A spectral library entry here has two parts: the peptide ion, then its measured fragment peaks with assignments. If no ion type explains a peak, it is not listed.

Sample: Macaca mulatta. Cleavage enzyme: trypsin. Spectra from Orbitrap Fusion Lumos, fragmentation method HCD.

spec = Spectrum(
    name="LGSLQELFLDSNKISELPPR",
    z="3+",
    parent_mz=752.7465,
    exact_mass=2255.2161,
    x=[171.112, 240.134, 258.145, 369.225, 482.308, 698.382, 758.412, 811.464, 814.949, 815.448, 879.477, 935.500, 1001.566, 1255.668],
    intensity=[35, 33, 72, 94, 39, 92, 100, 81, 58, 68, 53, 56, 70, 69],
    ann=["b_2", "b_3-H2O", "b_3", "y_3", "y_4", "y_6", "y_13(2+)", "y_7", "y_14(2+)", "y_14(2+) M+1", "y_15(2+)", "b_17-H2O(2+)", "b_9", "y_11"]
)
Conf.: very strong, 99%